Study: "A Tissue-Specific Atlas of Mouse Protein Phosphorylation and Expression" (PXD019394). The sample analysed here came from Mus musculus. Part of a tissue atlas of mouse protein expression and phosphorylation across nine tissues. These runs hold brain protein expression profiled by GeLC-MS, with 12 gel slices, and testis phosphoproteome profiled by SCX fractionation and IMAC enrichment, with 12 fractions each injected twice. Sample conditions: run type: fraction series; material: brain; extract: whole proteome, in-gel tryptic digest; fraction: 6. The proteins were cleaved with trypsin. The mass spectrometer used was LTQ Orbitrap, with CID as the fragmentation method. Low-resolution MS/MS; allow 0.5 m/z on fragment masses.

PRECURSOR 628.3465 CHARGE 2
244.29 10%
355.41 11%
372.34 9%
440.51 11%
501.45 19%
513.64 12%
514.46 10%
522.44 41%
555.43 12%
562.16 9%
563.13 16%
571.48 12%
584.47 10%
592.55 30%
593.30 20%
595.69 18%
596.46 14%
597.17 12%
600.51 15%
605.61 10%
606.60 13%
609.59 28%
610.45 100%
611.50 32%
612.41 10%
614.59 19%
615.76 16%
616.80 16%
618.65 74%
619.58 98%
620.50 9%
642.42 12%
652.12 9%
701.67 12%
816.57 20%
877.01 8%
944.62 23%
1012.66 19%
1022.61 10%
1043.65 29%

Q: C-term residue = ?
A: Lysine, symbol K.

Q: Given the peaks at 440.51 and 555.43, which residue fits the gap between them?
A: They sit 114.92 apart, and that matches aspartate (D) (residue mass 115.03).

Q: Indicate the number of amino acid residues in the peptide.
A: The peptide is 11 residues long.

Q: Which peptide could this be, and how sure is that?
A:
1. LVVQDSIEQPK (very high)

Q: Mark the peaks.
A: 244.29 y2 | 355.41 y3-NH3 | 372.34 y3 | 440.51 b4 | 501.45 y4 | 522.44 y9^2+ | 555.43 b5 | 614.59 y5 | 619.58 parent-H2O^2+ | 642.42 b6 | 816.57 y7 | 944.62 y8 | 1012.66 b9 | 1043.65 y9

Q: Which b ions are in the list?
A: b4, b5, b6 and b9.

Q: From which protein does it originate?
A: Rab proteins geranylgeranyltransferase component A 2 (Chml, Q9QZD5), residues 202 to 212.